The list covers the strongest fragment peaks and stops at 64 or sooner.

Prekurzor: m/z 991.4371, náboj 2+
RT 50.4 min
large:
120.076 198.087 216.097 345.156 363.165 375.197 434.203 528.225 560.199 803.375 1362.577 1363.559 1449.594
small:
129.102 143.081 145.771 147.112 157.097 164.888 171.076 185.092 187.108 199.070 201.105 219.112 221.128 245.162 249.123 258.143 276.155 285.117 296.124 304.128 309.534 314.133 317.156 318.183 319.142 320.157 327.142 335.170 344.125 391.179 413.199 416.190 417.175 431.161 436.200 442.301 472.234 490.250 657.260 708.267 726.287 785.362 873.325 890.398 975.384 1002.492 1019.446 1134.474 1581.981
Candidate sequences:
1. NTFAVSPMDESPSEVDEK (prob. 99%)
Modified residues: none; Chemical formula: C83H128N20O34S; Matched intensity: 75%; Source protein: Aspartate--tRNA(Asp/Asn) ligase (aspS, A0AA87TEY6); Protein positions: 561-578; Observed mass: 1980.860 Da; Order not fixed by the main ion series: N1-T2, P7-M8, P12-S13
Identified fragments:
- 129.102: y(1)-H2O
- 147.112: y(1)
- 157.097: internal-SP-CO
- 185.092: internal-SP
- 187.108: internal-VS
- 198.087: b(2)-H2O
- 199.070: b(2)-NH3
- 216.097: b(2)
- 219.112: internal-FA
- 221.128: internal-TF-CO
- 249.123: internal-TF
- 258.143: y(2)-H2O
- 276.155: y(2)
- 296.124: internal-ESP-H2O
- 314.133: internal-ESP
- 320.157: internal-TFA
- 335.170: a(3)
- 344.125: internal-PMD
- 345.156: b(3)-H2O
- 363.165: b(3)
- 391.179: y(3)
- 413.199: internal-PSEV
- 416.190: b(4)-H2O
- 417.175: b(4)-NH3
- 431.161: internal-SPMD
- 434.203: b(4)
- 472.234: y(4)-H2O
- 490.250: y(4)
- 528.225: internal-PSEVD
- 560.199: internal-PMDES
- 785.362: y(7)-H2O
- 803.375: y(7)
- 890.398: y(8)
- 1019.446: y(9)
- 1134.474: y(10)
- 1362.577: y(12)
- 1363.559: b(13)
- 1449.594: y(13)

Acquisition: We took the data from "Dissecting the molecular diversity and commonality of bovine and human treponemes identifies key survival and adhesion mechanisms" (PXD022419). Sample conditions: material: cell pellet. Enzyme used for proteolysis: trypsin. Acquisition was done on Q Exactive.